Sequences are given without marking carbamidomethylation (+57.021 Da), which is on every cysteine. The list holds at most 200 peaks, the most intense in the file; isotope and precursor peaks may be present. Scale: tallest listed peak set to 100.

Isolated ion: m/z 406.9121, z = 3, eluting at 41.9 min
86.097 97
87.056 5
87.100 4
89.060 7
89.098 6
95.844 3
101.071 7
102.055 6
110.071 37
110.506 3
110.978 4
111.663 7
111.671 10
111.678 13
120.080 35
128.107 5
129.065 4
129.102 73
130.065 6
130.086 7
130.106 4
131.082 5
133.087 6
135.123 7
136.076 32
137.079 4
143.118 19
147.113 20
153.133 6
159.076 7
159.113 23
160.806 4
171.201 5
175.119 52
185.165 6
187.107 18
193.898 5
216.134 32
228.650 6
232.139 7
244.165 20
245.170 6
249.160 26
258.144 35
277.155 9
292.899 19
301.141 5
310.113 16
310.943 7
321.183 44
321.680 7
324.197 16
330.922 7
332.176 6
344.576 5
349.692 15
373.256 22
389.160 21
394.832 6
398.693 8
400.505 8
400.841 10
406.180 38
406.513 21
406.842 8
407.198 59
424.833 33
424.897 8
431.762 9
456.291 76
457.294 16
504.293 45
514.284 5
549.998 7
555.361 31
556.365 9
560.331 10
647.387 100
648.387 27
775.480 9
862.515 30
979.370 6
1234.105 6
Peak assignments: 175.119 -> y1 +R, 647.387 -> y5, 324.197 -> y5++, 775.480 -> y6 +K, 862.515 -> y7 +S, 431.762 -> y7++, 560.331 -> y10++ +SAV, 187.107 -> b2 +VS, 258.144 -> b3 +A, 159.113 -> a2, 86.097 -> imm(L/I), 136.076 -> imm(Y), 87.100 -> imm(L/I) isotope, 137.079 -> imm(Y) isotope, 648.387 -> y5 isotope
Candidate: VSAVSKPVLYR
Confidence in the match: secure
Theoretical neutral mass: 1217.7132 Da; Mass error: +1.0 ppm; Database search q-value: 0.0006; Protein: Rho GTPase-activating protein 35 (Arhgap35, Q91YM2); Protein positions: 1149-1159; Neutral mass: 1217.714 Da

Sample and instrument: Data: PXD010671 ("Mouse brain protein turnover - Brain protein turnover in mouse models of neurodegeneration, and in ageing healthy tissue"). The sample under study is from Mus musculus. Sample details: medium: heavy lysine (13C6-lysine) diet. Enzymatic digestion was performed using trypsin. Run on Q Exactive, fragmented with HCD.